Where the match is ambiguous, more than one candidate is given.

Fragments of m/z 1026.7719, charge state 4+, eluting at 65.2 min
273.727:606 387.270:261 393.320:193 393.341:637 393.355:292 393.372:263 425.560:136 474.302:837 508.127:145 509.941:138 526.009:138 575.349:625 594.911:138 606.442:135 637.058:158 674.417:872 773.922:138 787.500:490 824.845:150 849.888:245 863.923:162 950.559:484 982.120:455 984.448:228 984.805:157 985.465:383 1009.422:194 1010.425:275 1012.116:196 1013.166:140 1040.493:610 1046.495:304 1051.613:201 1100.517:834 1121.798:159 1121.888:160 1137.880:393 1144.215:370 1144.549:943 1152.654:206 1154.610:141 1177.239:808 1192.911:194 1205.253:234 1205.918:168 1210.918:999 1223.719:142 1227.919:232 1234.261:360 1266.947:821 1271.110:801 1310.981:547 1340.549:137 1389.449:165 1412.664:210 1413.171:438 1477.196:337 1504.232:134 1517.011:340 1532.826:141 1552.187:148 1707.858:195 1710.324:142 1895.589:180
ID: (+43.01)-WLHGNEELSPESYLVFEPLKEPGEGATTYLVTSVLR
Confidence in the match: 35%
Other possibilities: something else [65%]
Peak annotations: b32^3+ at 1210.918 | b30^3+ iso1 at 1144.549 | y6 at 674.417 | y4 at 474.302 | b31^3+ at 1177.239 | b21^2+ at 1271.110 | y5 at 575.349 | y7 at 787.500 | y8 at 950.559 | b24^2+ iso1 at 1413.171 | b30^3+ at 1144.215 | y3 at 387.270 | b14^2+ at 849.888 | b24^2+ at 1412.664 | y10 at 1152.654 | y9 at 1051.613 | b26^3+ at 984.805

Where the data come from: Source organism: Mus musculus. Sample conditions: genotype: humanized sickle cell disease (Townes); material: urinary exosomes. The enzyme used for digestion was trypsin. Mass spectrometer: LTQ Orbitrap. Fragmentation method: CID.